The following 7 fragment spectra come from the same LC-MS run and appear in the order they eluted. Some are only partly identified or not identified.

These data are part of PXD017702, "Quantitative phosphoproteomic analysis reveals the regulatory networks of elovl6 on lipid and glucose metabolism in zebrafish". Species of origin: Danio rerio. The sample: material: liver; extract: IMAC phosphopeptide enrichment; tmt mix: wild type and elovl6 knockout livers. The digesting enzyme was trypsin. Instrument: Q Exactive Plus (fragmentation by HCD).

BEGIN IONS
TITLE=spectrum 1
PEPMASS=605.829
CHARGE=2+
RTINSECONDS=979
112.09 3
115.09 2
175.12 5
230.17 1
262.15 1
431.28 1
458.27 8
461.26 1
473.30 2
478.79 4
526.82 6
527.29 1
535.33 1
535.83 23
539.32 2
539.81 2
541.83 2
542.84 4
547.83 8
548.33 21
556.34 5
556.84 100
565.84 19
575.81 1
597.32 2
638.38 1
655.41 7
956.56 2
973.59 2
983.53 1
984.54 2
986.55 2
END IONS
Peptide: [+229.1629]-SRLS[+79.9663]PVSR (prob. 98%)
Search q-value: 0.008
Fragment annotation: imm R-NH3 (112.09), y1 (175.12), tag ion (230.17), y2 (262.15), y4 (458.27), b2 (473.30), y5-H3PO4 (527.29), precursor-H3PO4²⁺ (556.84), precursor-NH3²⁺ (597.32), b4-H3PO4 (655.41)

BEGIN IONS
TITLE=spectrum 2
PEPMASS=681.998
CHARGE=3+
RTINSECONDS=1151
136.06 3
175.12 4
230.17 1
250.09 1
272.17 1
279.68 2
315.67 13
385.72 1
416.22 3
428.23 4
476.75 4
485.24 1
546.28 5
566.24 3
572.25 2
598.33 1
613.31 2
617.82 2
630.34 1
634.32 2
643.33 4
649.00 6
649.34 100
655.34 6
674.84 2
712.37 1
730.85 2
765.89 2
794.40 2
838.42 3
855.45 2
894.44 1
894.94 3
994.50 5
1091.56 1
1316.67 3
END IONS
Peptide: [+229.1629]-ERDPAGPPGQNLS[+79.9663]GPSR (prob. 98%)
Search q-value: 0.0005
Fragment annotation: y1 (175.12), tag ion (230.17), b3²⁺ (315.67), y4 (416.22), b6²⁺ (428.23), b7²⁺ (476.75), y5-H3PO4 (485.24), y11-H3PO4²⁺ (546.28), y6-H3PO4 (598.33), b3-NH3 (613.31), b10²⁺ (617.82), b3 (630.34), precursor-H3PO4³⁺ (649.34), b11²⁺ (674.84), y7-H3PO4 (712.37), b13-H3PO4²⁺ (765.89), b14-H3PO4²⁺ (794.40), b6-NH3 (838.42), b6 (855.45), y10-H3PO4 (994.50), y11-H3PO4 (1091.56), y14-H3PO4 (1316.67)

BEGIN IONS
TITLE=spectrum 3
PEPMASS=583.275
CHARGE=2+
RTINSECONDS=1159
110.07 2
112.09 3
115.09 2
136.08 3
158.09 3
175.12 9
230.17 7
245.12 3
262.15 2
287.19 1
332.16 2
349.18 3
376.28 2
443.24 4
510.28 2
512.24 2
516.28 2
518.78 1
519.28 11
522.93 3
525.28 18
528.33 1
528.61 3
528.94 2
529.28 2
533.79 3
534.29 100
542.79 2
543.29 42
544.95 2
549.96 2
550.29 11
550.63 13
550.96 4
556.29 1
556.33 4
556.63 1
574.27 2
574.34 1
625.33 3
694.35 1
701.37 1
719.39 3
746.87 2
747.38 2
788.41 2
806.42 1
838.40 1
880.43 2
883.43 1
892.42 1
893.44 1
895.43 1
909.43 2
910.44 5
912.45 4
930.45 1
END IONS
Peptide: [+229.1629]-GSS[+79.9663]LYSSR (prob. 75%); [+229.1629]-GS[+79.9663]SLYSSR (prob. 20%)
Localization is not certain.
Fragment annotation for the leading candidate: imm R-NH3 (112.09), imm Y (136.08), y1-NH3 (158.09), y1 (175.12), tag ion (230.17), y2-NH3 (245.12), y2 (262.15), b1 (287.19), y3-NH3 (332.16), y3 (349.18), b3-H3PO4 (443.24), y4 (512.24), precursor-H3PO4²⁺ (534.29), b4-H3PO4 (556.33), precursor-H2O²⁺ (574.27), y5 (625.33), y6-H3PO4 (694.35), b5-H3PO4 (719.39), b6-H3PO4 (806.42), b7-H3PO4 (893.44)

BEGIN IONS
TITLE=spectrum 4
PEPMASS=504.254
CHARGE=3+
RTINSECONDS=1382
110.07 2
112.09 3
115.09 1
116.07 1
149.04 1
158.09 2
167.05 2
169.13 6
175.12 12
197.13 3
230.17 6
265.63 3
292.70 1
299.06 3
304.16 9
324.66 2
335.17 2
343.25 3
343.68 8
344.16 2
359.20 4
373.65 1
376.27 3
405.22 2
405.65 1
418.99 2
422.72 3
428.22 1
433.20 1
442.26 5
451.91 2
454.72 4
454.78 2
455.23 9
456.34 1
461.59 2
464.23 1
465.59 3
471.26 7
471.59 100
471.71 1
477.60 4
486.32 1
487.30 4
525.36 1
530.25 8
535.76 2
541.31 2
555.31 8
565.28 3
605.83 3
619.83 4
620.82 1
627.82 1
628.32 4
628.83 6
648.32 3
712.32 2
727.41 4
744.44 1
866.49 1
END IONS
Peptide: [+229.1629]-LLS[+79.9663]SDRPEER (prob. 75%); [+229.1629]-LLSS[+79.9663]DRPEER (prob. 25%)
Localization is not certain.
Fragment annotation for the leading candidate: imm R-NH3 (112.09), y1-NH3 (158.09), y1 (175.12), tag ion (230.17), y4²⁺ (265.63), y2 (304.16), y5-NH3²⁺ (335.17), b1 (343.25), y5²⁺ (343.68), y3 (433.20), b6-H3PO4²⁺ (442.26), b2 (456.34), precursor-H3PO4³⁺ (471.59), b3-H3PO4 (525.36), y4 (530.25), y9-H3PO4²⁺ (535.76), b8-H3PO4²⁺ (555.31), b9-H3PO4²⁺ (619.83), b5-H3PO4 (727.41)

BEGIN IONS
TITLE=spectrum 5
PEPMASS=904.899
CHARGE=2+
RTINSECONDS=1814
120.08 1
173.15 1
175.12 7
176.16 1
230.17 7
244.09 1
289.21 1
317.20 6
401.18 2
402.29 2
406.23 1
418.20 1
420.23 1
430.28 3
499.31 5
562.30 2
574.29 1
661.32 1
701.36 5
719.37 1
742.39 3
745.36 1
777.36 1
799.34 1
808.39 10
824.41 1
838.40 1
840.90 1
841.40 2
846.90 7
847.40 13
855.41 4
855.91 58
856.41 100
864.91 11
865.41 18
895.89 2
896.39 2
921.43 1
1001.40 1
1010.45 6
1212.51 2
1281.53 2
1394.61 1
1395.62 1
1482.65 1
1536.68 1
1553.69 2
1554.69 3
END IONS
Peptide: [+229.1629]-SLS[+79.9663]SDSDFSGVNER (prob. 98%)
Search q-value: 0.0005
Fragment annotation: imm F (120.08), y1 (175.12), tag ion (230.17), a1 (289.21), b1 (317.20), y3-NH3 (401.18), a2 (402.29), y3 (418.20), b2 (430.28), b3-H3PO4 (499.31), y5 (574.29), y6 (661.32), b5-H3PO4 (701.36), b5 (799.34), y7 (808.39), precursor-H3PO4²⁺ (855.91), precursor-H3PO4²⁺ M+1 (856.41), precursor-H2O²⁺ (895.89), precursor-H2O²⁺ M+1 (896.39), b7 (1001.40), y9 (1010.45), y11 (1212.51), y12-H3PO4 (1281.53), y13-H3PO4 (1394.61), y13-H3PO4 M+1 (1395.62)

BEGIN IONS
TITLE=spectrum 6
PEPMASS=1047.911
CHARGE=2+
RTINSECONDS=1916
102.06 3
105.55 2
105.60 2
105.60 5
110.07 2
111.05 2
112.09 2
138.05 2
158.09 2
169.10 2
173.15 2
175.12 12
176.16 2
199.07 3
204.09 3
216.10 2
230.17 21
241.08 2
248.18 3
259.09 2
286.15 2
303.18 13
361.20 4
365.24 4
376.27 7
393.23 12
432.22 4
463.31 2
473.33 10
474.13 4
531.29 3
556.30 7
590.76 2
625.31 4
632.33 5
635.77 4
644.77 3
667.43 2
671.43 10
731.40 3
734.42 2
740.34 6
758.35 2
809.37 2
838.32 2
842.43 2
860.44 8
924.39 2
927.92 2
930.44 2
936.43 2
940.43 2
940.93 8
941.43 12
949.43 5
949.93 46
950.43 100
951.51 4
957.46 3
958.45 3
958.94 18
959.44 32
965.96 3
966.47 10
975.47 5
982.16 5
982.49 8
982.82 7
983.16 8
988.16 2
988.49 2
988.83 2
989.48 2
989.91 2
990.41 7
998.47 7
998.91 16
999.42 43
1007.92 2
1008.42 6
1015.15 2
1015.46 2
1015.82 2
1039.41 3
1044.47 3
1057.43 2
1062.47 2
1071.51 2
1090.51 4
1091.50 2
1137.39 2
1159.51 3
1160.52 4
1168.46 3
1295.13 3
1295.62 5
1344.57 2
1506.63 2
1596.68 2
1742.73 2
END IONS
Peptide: [+229.1629]-YYS[+79.9663]DS[+79.9663]DDEVTVEQR (prob. 99%)
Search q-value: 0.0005
Fragment annotation: imm E (102.06), imm R-NH3 (112.09), y1-NH3 (158.09), y1 (175.12), tag ion (230.17), y2-NH3 (286.15), y2 (303.18), a1 (365.24), b1 (393.23), y3 (432.22), y4 (531.29), b2 (556.30), b3-H3PO4 (625.31), y5 (632.33), y6 (731.40), b4-H3PO4 (740.34), b4 (838.32), y7-H2O (842.43), y7 (860.44), y8-H2O (957.46), y8-NH3 (958.45), y8 (975.47), precursor-H3PO4²⁺ (998.91), y9 (1090.51), b7-H3PO4 (1137.39), y10-H3PO4 (1159.51)

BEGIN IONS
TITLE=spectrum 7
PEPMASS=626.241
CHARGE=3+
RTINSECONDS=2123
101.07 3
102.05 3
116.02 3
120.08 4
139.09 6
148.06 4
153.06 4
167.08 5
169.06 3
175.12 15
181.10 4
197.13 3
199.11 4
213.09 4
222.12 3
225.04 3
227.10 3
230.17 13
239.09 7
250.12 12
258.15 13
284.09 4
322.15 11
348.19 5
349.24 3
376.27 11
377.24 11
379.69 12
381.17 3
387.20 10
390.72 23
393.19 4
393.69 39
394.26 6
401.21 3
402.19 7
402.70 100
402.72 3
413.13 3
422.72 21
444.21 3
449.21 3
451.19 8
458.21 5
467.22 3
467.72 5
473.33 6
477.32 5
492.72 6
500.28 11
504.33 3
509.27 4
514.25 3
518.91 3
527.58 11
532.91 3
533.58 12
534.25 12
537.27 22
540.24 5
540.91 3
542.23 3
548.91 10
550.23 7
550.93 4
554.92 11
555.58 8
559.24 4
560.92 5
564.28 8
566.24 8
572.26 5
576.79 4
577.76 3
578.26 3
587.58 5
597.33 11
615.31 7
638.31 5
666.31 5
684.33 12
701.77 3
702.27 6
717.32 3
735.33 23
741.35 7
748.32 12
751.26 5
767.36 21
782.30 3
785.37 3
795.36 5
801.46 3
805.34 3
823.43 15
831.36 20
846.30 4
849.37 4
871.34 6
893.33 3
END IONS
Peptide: [+229.1629]-FC[+57.0215]ES[+79.9663]PTS[+79.9663]DLEM[+15.9949]R (prob. 98%)
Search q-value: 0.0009
Fragment annotation: imm E (102.05), imm F (120.08), y2-NH3²⁺ (153.06), y1 (175.12), tag ion (230.17), y2-CH4SO (258.15), y2 (322.15), a1 (349.24), b1 (377.24), y3-CH4SO (387.20), y3 (451.19), y4-CH4SO (500.28), a2 (509.27), b2 (537.27), y4 (564.28), y5-CH4SO (615.31), a3 (638.31), b3 (666.31), b4-H3PO4 (735.33), y6-H3PO4 (748.32), y6-CH4SO (782.30), y6 (846.30), y7-H3PO4 (849.37)